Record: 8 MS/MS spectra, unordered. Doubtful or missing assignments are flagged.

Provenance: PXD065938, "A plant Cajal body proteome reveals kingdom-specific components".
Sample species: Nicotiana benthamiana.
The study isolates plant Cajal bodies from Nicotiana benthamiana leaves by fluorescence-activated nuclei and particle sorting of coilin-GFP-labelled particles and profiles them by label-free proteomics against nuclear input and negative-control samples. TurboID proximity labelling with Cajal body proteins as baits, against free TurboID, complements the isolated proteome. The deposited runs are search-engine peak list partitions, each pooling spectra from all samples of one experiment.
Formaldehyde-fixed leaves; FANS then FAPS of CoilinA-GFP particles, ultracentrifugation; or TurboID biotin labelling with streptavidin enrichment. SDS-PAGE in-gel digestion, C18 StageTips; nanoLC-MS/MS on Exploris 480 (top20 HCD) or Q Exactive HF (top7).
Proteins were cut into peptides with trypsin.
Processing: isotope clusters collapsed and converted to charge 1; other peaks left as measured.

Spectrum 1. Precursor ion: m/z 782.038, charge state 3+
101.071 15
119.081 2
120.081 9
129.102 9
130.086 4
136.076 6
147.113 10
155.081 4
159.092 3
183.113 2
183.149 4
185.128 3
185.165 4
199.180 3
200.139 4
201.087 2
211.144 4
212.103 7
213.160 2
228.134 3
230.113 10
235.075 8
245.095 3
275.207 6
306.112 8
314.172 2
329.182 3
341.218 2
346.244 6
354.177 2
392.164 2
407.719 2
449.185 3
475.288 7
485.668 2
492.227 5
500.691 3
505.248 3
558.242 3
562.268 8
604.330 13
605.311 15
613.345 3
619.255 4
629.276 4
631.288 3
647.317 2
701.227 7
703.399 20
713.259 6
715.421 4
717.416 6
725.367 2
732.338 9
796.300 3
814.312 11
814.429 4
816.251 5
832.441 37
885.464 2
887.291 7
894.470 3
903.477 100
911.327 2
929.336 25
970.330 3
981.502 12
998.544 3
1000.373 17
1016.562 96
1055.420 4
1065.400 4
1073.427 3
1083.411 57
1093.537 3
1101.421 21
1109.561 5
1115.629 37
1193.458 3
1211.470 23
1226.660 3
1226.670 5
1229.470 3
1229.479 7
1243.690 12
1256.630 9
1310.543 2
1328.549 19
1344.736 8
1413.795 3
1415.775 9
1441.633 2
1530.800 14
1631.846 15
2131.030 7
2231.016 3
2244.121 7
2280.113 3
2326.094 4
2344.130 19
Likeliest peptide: LPM[+15.9949]FGC[+47.9847]TDATQVLAEVEEAKK
Confidence: high
Elemental formula: C99H162N24O37S2; Share of listed intensity explained: 77%; Stretches of unproven order: M3-F4
Peak identities: 101.071 -> immonium Q, 120.081 -> immonium F, 129.102 -> y1-H2O, 130.086 -> y1-NH3, 147.113 -> y1, 183.149 -> a2, 185.128 -> internal-LA, 185.165 -> internal-VL-CO, 200.139 -> internal-AK, 201.087 -> internal-AE, 211.144 -> b2, 212.103 -> internal-TQ-H2O, 213.160 -> internal-VL, 228.134 -> internal-QV, 230.113 -> internal-TQ, 245.095 -> internal-PM[+15.9949], 275.207 -> y2, 314.172 -> internal-LAE, 329.182 -> internal-TQV, 341.218 -> internal-QVL, 346.244 -> y3, 392.164 -> internal-PM[+15.9949]F, 407.719 -> y7-H2O(2+), 449.185 -> internal-PM[+15.9949]FG, 475.288 -> y4, 505.248 -> b4, 562.268 -> b5, 604.330 -> y5, 613.345 -> y11-H2O(2+), 701.227 -> internal-PM[+15.9949]FGC[+47.9847]T, 703.399 -> y6, 713.259 -> b6, 796.300 -> b7-H2O, 814.312 -> b7, 814.429 -> y7-H2O, 832.441 -> y7, 885.464 -> y8-H2O, 903.477 -> y8, 911.327 -> b8-H2O, 929.336 -> b8, 998.544 -> y9-H2O, 1000.373 -> b9, 1016.562 -> y9, 1073.427 -> a10, 1083.411 -> b10-H2O, 1101.421 -> b10, 1115.629 -> y10, 1211.470 -> b11-H2O, 1226.660 -> y11-NH3, 1229.479 -> b11, 1243.690 -> y11, 1310.543 -> b12-H2O, 1328.549 -> b12, 1344.736 -> y12, 1415.775 -> y13, 1441.633 -> b13, 1530.800 -> y14, 1631.846 -> y15, 2231.016 -> y20

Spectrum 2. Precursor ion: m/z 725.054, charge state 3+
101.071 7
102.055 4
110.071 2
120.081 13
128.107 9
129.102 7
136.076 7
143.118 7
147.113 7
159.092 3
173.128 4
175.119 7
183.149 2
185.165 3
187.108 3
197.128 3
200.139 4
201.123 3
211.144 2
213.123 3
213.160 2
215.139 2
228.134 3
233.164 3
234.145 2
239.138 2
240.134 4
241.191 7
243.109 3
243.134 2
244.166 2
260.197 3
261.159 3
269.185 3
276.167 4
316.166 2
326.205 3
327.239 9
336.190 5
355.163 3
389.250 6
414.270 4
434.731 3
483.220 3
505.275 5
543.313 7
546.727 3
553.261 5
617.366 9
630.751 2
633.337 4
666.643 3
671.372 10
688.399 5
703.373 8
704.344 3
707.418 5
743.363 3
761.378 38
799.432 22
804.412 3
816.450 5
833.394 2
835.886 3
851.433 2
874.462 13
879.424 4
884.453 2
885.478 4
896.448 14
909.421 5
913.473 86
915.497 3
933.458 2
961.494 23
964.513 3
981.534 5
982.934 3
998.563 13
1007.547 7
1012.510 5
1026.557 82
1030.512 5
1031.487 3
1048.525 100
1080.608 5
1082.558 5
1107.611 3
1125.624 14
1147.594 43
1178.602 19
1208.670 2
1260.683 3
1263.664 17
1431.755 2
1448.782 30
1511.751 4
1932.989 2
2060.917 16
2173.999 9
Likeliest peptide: K[+14.0157]AISEQQNLVSSLEQDLTR
Confidence: high
Elemental formula: C91H157N27O34; Share of listed intensity explained: 63%; Stretches of unproven order: K1-I3, E14-D16
Peak identities: 101.071 -> immonium Q, 102.055 -> immonium E, 173.128 -> internal-IS-CO, 175.119 -> y1, 185.165 -> internal-LV-CO, 187.108 -> internal-VS, 197.128 -> b2-NH3, 200.139 -> internal-NL-CO, 201.123 -> internal-IS, 213.160 -> internal-LV, 215.139 -> internal-LT, 228.134 -> internal-NL, 243.109 -> internal-QN, 243.134 -> internal-LE, 276.167 -> y2, 327.239 -> b3, 336.190 -> b6(2+), 389.250 -> y3, 414.270 -> b4, 543.313 -> b5, 671.372 -> b6, 743.363 -> y6-H2O, 761.378 -> y6, 799.432 -> b7, 874.462 -> y7, 885.478 -> a8, 896.448 -> b8-NH3, 913.473 -> b8, 961.494 -> y8, 998.563 -> a9, 1026.557 -> b9, 1030.512 -> y9-H2O, 1048.525 -> y9, 1107.611 -> b10-H2O, 1125.624 -> b10, 1147.594 -> y10, 1260.683 -> y11

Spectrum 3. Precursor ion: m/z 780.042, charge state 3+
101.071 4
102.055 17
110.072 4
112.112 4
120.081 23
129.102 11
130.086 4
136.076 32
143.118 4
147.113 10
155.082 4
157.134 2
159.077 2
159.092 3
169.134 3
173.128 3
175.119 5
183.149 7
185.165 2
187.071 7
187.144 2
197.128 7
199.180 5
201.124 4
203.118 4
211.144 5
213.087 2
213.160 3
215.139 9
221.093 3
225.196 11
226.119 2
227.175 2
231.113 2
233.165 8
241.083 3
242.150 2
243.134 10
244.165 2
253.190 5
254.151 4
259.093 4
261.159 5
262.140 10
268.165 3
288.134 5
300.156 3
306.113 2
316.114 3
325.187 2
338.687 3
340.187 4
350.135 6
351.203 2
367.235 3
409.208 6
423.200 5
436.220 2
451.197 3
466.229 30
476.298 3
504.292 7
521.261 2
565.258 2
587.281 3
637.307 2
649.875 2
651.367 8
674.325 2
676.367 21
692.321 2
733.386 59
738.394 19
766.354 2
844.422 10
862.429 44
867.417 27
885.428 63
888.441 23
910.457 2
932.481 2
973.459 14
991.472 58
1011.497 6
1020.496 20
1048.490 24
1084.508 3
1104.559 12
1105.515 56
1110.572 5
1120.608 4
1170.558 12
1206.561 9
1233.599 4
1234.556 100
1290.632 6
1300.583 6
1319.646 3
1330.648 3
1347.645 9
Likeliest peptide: [+26.0157]-LLNHFSM[+15.9949]YGEIEEGPLGFDK
Confidence: high
Share of listed intensity explained: 83%; Stretches of unproven order: L1-L2, P15-L16
Peak identities: 102.055 -> immonium E, 110.072 -> immonium H, 112.112 -> a1, 120.081 -> immonium F, 129.102 -> y1-H2O, 130.086 -> y1-NH3, 136.076 -> immonium Y, 147.113 -> y1, 155.082 -> internal-GP, 159.077 -> internal-GE-CO, 183.149 -> internal-PL-CO, 187.071 -> internal-GE, 211.144 -> internal-PL, 215.139 -> internal-EI-CO, 221.093 -> internal-YG, 225.196 -> a2, 241.083 -> internal-EE-H2O, 243.134 -> internal-EI, 253.190 -> b2, 259.093 -> internal-EE, 262.140 -> y2, 268.165 -> internal-GPL, 300.156 -> internal-GEI, 316.114 -> internal-EEG, 325.187 -> internal-GPLG, 338.687 -> y6(2+), 350.135 -> internal-YGE, 367.235 -> b3, 409.208 -> y3, 466.229 -> y4, 476.298 -> a4, 504.292 -> b4, 637.307 -> y12-NH3(2+), 651.367 -> b5, 674.325 -> b11(2+), 676.367 -> y6, 733.386 -> y7, 738.394 -> b6, 844.422 -> y8-H2O, 862.429 -> y8, 867.417 -> b7-H2O, 885.428 -> b7, 973.459 -> y9-H2O, 991.472 -> y9, 1020.496 -> a8, 1048.490 -> b8, 1104.559 -> y10, 1105.515 -> b9, 1170.558 -> b10-CH4SO, 1206.561 -> a10, 1233.599 -> y11, 1234.556 -> b10, 1290.632 -> y12, 1319.646 -> a11, 1347.645 -> b11

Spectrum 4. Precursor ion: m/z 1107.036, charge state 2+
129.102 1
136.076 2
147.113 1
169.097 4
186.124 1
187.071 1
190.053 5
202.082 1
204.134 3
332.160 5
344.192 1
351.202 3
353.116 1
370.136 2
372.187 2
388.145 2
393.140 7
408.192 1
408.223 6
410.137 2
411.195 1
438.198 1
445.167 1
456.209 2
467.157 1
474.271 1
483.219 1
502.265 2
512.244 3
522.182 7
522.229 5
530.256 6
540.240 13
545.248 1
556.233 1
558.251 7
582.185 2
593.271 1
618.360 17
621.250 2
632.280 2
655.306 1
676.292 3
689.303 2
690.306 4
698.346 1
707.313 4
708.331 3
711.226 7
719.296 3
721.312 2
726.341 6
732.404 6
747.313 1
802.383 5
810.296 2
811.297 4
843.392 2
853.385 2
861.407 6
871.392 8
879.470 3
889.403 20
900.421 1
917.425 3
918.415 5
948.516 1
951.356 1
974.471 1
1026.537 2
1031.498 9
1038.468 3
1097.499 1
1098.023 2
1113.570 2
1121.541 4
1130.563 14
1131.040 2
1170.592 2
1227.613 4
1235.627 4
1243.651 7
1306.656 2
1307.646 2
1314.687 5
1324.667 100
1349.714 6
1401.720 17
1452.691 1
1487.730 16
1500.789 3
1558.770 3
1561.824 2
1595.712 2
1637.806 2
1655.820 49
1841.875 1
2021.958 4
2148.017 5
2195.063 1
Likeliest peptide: GLGGSGEPAYPGGSFFNPLGFGK
Confidence: moderate
Peak identities: 129.102 -> y1-H2O, 136.076 -> immonium Y, 147.113 -> y1, 169.097 -> internal-PA, 186.124 -> y2-H2O, 187.071 -> internal-GE, 202.082 -> internal-GGS, 204.134 -> y2, 332.160 -> internal-PAY, 344.192 -> a5, 351.202 -> y3, 372.187 -> b5, 408.223 -> y4, 411.195 -> b6-H2O, 530.256 -> a7, 540.240 -> b7-H2O, 558.251 -> b7, 593.271 -> internal-PGGSFF, 618.360 -> y6, 655.306 -> b8, 698.346 -> a9, 708.331 -> b9-H2O, 726.341 -> b9, 732.404 -> y7, 861.407 -> a10, 871.392 -> b10-H2O, 879.470 -> y8, 889.403 -> b10, 1026.537 -> y9, 1098.023 -> p-H2O(2+), 1113.570 -> y10, 1170.592 -> y11, 1227.613 -> y12, 1306.656 -> y13-H2O, 1307.646 -> y13-NH3, 1324.667 -> y13, 1487.730 -> y14, 1558.770 -> y15, 1595.712 -> b17, 1637.806 -> y16-H2O, 1655.820 -> y16, 1841.875 -> y18

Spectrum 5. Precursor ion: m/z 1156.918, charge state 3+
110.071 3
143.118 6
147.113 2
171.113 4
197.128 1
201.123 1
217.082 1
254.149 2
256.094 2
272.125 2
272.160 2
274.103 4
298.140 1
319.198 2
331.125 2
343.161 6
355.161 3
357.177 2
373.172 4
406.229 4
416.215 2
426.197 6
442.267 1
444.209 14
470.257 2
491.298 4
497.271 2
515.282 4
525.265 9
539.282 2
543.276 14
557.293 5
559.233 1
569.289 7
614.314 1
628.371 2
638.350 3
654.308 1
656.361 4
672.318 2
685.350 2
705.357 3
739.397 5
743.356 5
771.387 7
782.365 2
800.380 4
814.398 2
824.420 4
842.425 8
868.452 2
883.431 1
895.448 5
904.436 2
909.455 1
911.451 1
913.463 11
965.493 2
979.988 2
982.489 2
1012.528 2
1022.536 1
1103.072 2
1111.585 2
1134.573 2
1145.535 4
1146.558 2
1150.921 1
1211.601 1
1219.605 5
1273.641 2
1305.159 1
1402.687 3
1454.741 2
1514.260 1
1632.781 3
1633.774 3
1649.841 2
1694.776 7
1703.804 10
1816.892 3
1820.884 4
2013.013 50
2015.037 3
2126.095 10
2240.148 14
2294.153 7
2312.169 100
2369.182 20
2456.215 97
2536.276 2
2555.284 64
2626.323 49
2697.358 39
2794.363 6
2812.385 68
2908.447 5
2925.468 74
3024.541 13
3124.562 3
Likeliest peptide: AVGDTVLDAAVSENLPVLATEEKYNEAVYSTAK with an M+1 precursor
Confidence: very high
Elemental formula: C152H243N37O55; Share of listed intensity explained: 76%; Stretches of unproven order: A1-V2, G3-D4, P16-V17, T20-E21, K23-Y24, N25-E26, A27-V28, T31-A32
Peak identities: 143.118 -> a2, 147.113 -> y1, 171.113 -> b2, 197.128 -> internal-PV, 201.123 -> y2-NH3, 217.082 -> internal-DT, 256.094 -> internal-GDT-H2O, 272.125 -> internal-VGD, 274.103 -> internal-GDT, 319.198 -> y3, 331.125 -> internal-SEN, 343.161 -> b4, 357.177 -> internal-ENL, 373.172 -> internal-VGDT, 406.229 -> y4, 416.215 -> a5, 426.197 -> b5-H2O, 444.209 -> b5, 515.282 -> a6, 525.265 -> b6-H2O, 543.276 -> b6, 569.289 -> y5, 638.350 -> b7-H2O, 656.361 -> b7, 739.397 -> y7, 771.387 -> b8, 824.420 -> b9-H2O, 842.425 -> b9, 895.448 -> b10-H2O, 913.463 -> b10, 982.489 -> y9, 1012.528 -> b11, 1219.605 -> y22-H2O(2+), 1273.641 -> y11, 1305.159 -> y24-NH3(2+), 1402.687 -> y12, 1632.781 -> y14, 1633.774 -> y14 M+1, 1703.804 -> y15, 1816.892 -> y16, 2013.013 -> y18, 2126.095 -> y19, 2240.148 -> y20, 2369.182 -> y21, 2456.215 -> y22, 2555.284 -> y23, 2626.323 -> y24, 2697.358 -> y25, 2794.363 -> y26-H2O, 2812.385 -> y26, 2908.447 -> y27-NH3, 2925.468 -> y27, 3024.541 -> y28

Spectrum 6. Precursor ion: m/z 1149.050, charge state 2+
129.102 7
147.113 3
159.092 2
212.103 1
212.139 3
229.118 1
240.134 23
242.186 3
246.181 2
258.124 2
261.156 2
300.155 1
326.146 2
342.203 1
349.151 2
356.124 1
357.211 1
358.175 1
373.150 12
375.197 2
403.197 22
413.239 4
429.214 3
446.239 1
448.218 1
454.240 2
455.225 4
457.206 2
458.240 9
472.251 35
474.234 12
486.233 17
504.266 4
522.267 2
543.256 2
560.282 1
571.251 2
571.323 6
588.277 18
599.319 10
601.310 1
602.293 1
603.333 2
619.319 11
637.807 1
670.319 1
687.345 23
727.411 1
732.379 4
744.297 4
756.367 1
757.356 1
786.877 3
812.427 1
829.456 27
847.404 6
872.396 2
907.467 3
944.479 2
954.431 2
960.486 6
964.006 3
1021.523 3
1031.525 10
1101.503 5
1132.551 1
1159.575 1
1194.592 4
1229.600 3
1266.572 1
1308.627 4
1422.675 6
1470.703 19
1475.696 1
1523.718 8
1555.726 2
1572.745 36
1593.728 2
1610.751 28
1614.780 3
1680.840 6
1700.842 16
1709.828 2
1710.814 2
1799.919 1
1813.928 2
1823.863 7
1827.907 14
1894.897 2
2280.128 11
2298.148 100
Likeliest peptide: [+26.0157]-VNYANVSTNNYALDEVEEVK
Confidence: moderate
Peak identities: 129.102 -> y1-H2O, 147.113 -> y1, 212.139 -> a2, 240.134 -> b2, 246.181 -> y2, 300.155 -> internal-ALD, 349.151 -> internal-NYA, 357.211 -> y3-H2O, 403.197 -> b3, 446.239 -> a4, 448.218 -> internal-YANV, 457.206 -> b4-NH3, 474.234 -> b4, 504.266 -> y4, 560.282 -> a5, 571.251 -> b5-NH3, 588.277 -> b5, 603.333 -> y5, 670.319 -> b6-NH3, 687.345 -> b6, 732.379 -> y6, 756.367 -> b7-H2O, 757.356 -> b7-NH3, 847.404 -> y7, 960.486 -> y8, 1031.525 -> y9, 1194.592 -> y10, 1266.572 -> b11, 1308.627 -> y11, 1422.675 -> y12, 1523.718 -> y13, 1593.728 -> y14-NH3, 1610.751 -> y14, 1709.828 -> y15, 1823.863 -> y16, 1894.897 -> y17

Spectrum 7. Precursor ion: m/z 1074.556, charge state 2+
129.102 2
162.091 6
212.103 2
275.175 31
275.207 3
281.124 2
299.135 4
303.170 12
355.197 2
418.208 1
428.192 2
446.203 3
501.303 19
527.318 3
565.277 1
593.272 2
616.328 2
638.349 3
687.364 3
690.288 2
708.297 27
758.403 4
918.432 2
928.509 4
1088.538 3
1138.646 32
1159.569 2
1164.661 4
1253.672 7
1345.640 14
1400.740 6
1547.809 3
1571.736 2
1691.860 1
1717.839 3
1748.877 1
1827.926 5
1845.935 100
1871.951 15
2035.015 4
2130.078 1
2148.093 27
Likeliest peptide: [+26.0157]-LYPGGSFFDPLGLAADPEKK
Confidence: moderate
Peak identities: 129.102 -> y1-H2O, 212.103 -> internal-PGG, 275.175 -> a2, 275.207 -> y2, 299.135 -> internal-PGGS, 303.170 -> b2, 355.197 -> internal-PEK, 446.203 -> internal-PGGSF, 501.303 -> y4, 593.272 -> internal-PGGSFF, 616.328 -> y5, 687.364 -> y6, 758.403 -> y7, 928.509 -> y9, 1138.646 -> y11, 1253.672 -> y12, 1400.740 -> y13, 1547.809 -> y14, 1691.860 -> y16, 1748.877 -> y17, 1827.926 -> y18-H2O, 1845.935 -> y18, 2148.093 -> p

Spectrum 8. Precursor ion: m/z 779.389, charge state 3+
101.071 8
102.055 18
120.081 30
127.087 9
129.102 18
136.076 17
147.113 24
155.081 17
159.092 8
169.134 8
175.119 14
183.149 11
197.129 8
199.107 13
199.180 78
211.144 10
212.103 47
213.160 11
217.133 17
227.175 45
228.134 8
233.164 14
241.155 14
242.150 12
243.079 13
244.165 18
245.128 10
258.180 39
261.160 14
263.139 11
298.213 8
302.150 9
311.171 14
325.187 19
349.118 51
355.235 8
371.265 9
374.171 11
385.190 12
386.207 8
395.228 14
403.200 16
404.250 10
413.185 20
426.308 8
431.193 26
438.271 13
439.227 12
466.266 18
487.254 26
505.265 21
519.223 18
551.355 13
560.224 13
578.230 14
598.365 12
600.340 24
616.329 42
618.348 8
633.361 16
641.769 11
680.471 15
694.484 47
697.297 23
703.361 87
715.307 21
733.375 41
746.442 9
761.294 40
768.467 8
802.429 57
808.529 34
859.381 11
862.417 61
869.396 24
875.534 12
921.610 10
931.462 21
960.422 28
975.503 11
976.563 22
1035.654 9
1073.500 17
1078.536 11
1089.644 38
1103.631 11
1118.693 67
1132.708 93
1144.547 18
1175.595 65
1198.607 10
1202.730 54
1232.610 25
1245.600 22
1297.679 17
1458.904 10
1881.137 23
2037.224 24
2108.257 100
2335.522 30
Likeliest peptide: [+26.0157]-LTYTLDEIEGPFEVSPDGTVK
Confidence: moderate
Peak identities: 102.055 -> immonium E, 120.081 -> immonium F, 129.102 -> y1-H2O, 136.076 -> immonium Y, 147.113 -> y1, 213.160 -> a2, 241.155 -> b2, 302.150 -> internal-GPF, 374.171 -> internal-PFE, 386.207 -> b3-H2O, 404.250 -> y4, 431.193 -> internal-EGPF, 487.254 -> b4-H2O, 505.265 -> b4, 600.340 -> b5-H2O, 616.329 -> y6, 618.348 -> b5, 703.361 -> y7, 733.375 -> b6, 802.429 -> y8, 862.417 -> b7, 975.503 -> b8, 1078.536 -> y10, 1175.595 -> y11, 1232.610 -> y12